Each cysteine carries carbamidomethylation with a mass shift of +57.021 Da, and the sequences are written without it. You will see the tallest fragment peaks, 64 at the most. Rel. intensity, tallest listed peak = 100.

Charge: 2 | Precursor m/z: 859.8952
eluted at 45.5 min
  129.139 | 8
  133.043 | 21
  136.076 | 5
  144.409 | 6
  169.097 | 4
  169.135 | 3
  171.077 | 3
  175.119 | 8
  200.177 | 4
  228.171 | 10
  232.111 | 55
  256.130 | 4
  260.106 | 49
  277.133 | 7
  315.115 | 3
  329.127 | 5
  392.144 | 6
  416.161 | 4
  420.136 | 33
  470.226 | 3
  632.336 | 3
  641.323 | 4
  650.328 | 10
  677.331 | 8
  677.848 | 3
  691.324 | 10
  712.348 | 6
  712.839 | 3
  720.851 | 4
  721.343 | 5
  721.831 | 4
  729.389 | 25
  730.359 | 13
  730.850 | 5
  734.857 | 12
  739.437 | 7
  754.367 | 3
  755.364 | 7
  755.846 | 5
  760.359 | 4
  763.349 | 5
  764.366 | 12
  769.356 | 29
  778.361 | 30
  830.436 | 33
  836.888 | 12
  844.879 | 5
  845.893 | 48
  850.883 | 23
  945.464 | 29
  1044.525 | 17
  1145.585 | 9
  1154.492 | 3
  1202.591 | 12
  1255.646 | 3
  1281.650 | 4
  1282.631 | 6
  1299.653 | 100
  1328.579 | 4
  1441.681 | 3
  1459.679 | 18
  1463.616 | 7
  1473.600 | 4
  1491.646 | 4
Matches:
#1 CVCPGTVDTPSLQER - 99%
Modified residues: only the fixed ones
Precursor error: -0.3 ppm
Cleavages seen: 10 of 14
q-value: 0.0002
Species: Homo sapiens
Termini: one end was not made by the enzyme
Residues the ladder does not order: C1-V2, S11-E14
Annotation: {"133.043": "a1", "175.119": "y1", "232.111": "a2", "256.130": "internal PGT", "260.106": "b2", "392.144": "a3", "416.161": "internal CPGT", "420.136": "b3", "470.226": "internal PGTVD", "632.336": "y5", "641.323": "y12-H2O++", "650.328": "y12++", "721.343": "y13-H2O++", "721.831": "y13-NH3++", "729.389": "y6", "830.436": "y7", "850.883": "parent-H2O++", "945.464": "y8", "1044.525": "y9", "1145.585": "y10", "1202.591": "y11", "1281.650": "y12-H2O", "1282.631": "y12-NH3", "1299.653": "y12", "1441.681": "y13-H2O", "1459.679": "y13"}

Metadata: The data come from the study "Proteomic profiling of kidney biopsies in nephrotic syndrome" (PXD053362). Species sampled: Homo sapiens. Kidney biopsies from children and adults with idiopathic nephrotic syndrome, classified as minimal change disease or focal segmental glomerulosclerosis across three age groups, were laser-microdissected into glomeruli and tubulointerstitium and analysed by label-free proteomics. The aim was to find proteomic patterns related to histological pattern and age. Sample conditions: material: laser-microdissected kidney biopsy tissue (FFPE); clinical group: idiopathic nephrotic syndrome. The digesting enzyme was trypsin. Mass spectrometer: Orbitrap Exploris 480. Fragmentation method: HCD.